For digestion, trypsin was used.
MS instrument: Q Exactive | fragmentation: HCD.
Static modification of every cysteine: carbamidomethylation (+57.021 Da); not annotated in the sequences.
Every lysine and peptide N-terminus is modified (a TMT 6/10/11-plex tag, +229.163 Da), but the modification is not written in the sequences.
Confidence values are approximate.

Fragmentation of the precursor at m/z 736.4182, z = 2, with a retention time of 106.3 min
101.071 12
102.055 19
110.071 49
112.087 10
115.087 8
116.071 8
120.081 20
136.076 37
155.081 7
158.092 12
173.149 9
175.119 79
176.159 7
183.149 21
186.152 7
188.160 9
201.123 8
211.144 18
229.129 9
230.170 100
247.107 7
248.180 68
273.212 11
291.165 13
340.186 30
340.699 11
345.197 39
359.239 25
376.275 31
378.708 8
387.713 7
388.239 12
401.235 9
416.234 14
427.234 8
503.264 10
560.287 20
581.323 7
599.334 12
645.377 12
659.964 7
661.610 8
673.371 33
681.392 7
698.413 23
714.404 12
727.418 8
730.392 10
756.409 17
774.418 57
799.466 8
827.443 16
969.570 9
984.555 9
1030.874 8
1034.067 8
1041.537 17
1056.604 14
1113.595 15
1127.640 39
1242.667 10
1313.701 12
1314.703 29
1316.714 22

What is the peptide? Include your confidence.
DASGLTPLELAR
Assignment confidence: 99%

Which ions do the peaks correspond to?
102.055 = E immonium; 112.087 = R-NH3 immonium; 158.092 = y1-NH3; 175.119 = y1; 229.129 = y2-NH3; 230.170 = tag ion; 340.186 = internal PLE; 345.197 = b1; 359.239 = y3; 388.239 = a2; 416.234 = b2; 503.264 = b3; 560.287 = b4; 645.377 = a5; 673.371 = b5; 681.392 = y6-NH3; 698.413 = y6; 727.418 = precursor-H2O^2; 756.409 = b6-H2O; 774.418 = b6; 799.466 = y7; 969.570 = y9; 984.555 = b8; 1056.604 = y10; 1113.595 = b9; 1127.640 = y11

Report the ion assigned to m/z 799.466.
Peak m/z 799.466 -> y7: the last 7 residues (TPLELAR), charge 1+.

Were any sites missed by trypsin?
Count: 0.

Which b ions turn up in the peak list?
b1, b2, b3, b4, b5, b6, b8 and b9.